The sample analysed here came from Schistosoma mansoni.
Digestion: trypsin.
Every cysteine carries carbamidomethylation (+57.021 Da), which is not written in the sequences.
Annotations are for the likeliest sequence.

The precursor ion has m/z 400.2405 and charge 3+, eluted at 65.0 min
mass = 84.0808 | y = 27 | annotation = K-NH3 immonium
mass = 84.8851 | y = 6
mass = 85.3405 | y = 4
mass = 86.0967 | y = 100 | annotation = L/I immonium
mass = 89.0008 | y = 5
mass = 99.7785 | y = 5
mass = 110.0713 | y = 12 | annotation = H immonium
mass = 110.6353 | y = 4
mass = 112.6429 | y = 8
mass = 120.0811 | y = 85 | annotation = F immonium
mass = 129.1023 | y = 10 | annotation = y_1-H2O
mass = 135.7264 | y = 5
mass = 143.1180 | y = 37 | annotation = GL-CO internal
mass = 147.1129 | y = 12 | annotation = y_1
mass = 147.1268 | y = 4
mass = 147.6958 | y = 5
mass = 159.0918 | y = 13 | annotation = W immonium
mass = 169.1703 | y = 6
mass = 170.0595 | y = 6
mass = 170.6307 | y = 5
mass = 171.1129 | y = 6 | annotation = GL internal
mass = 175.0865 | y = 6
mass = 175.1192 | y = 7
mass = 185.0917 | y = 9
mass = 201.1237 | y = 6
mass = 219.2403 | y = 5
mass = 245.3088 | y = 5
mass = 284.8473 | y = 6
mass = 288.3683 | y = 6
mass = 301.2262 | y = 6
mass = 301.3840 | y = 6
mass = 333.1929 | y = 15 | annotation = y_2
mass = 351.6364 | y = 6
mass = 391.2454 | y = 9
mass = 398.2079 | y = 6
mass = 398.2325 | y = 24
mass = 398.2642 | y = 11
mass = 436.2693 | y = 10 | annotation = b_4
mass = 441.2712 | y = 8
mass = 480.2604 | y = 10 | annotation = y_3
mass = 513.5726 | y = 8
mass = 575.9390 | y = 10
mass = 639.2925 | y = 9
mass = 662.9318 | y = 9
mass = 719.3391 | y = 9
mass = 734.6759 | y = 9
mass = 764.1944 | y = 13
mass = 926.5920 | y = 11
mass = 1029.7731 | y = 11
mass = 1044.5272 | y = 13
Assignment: KHGLLGLFWK
Estimated probability: 70%
Could also be: none
Observed mass: 1197.700 Da